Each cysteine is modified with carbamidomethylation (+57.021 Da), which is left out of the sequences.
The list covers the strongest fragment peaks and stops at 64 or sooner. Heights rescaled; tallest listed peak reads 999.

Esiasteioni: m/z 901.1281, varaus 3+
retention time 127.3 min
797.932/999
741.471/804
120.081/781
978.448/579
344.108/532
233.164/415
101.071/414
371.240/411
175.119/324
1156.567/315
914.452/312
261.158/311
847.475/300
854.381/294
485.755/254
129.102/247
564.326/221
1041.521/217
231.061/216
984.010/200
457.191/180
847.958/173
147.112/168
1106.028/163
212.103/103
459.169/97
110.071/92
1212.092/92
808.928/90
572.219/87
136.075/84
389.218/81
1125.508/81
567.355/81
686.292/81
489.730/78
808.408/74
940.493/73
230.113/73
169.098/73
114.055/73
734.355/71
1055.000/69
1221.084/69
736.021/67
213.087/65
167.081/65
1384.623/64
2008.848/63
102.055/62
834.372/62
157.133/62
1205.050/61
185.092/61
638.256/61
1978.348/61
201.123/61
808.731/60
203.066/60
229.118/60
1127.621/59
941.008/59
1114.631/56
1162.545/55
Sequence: FLQTEDSWVPASPDTGLDPLTVRR at M+1
Assignment confidence: fairly confident, 90%
Also possible: -
Modified residues: none; Calculated monoisotopic mass: 2699.3555 Da; Intensity explained: 58%; Backbone bonds with an ion: 10 of 23; Measured neutral mass: 2700.362 Da (M+1 peak); Order taken from the database: F1-L2, T4-E5, P10-D14, T15-D18, P19-R23
Interpreted peaks: [(175.119, "y1 +R"), (741.471, "y6"), (371.240, "y6++"), (564.326, "y10++"), (797.932, "y15++"), (847.475, "y16++ +V"), (940.493, "y17++ +W"), (984.010, "y18++ +S"), (1041.521, "y19++ +D"), (1156.567, "y21++ +TE"), (261.158, "b2 +FL"), (389.218, "b3 +Q"), (1212.092, "y22-NH3++"), (233.164, "a2"), (167.081, "int(SP-H2O)"), (169.098, "int(PA)"), (185.092, "int(SP)"), (201.123, "int(TV)"), (203.066, "int(DS)"), (212.103, "int(QT-H2O)"), (213.087, "int(PD)"), (229.118, "int(LD)"), (230.113, "int(QT)"), (567.355, "int(PLTVR)"), (101.071, "immonium Q"), (102.055, "immonium E"), (120.081, "immonium F")]

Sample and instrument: Source species: Homo sapiens. Sample details: strain: primary erythroid progenitor (CFU-E) cells; material: whole cell lysate; clinical group: healthy donor; treatment: unstimulated, growth factor deprived; method: label-free LC-MS/MS, Q Exactive. Enzyme: trypsin. Precursor fragmentation: HCD.